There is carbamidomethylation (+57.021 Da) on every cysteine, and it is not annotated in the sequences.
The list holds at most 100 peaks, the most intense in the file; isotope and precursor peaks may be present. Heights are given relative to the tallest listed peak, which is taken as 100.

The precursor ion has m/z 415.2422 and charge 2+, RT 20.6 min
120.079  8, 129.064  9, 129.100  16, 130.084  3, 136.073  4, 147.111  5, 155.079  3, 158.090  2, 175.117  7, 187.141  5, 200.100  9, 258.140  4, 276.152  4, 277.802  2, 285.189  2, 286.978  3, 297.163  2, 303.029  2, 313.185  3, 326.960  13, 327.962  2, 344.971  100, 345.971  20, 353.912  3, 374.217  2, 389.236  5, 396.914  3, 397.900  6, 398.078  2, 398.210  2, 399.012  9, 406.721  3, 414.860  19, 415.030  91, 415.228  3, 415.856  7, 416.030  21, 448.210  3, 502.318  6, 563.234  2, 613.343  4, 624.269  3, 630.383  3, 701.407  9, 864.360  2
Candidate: GAAQILEK
Chance of being right: 0.99
Next best: nothing close
Modifications: none; Chemical formula: C36H64N10O12; Precursor mass error: -0.8 ppm; Share of listed intensity explained: 19%; Bond coverage: 6 of 7; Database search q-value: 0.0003
Assigned peaks: 129.100 = y1-H2O | 200.100 = b3 | 129.064 = b2 | 701.407 = y6 | 502.318 = y4 | 389.236 = y3 | 147.111 = y1 | 613.343 = y5-NH3 | 258.140 = y2-H2O | 276.152 = y2 | 313.185 = internal-AQI | 130.084 = y1-NH3 | 630.383 = y5 | 406.721 = p-NH3++

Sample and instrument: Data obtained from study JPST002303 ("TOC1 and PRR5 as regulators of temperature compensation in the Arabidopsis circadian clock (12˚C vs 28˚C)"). Taxonomy: Arabidopsis thaliana. Protein cleavage by trypsin. The spectra come from Orbitrap Exploris 480, and fragmentation was by HCD.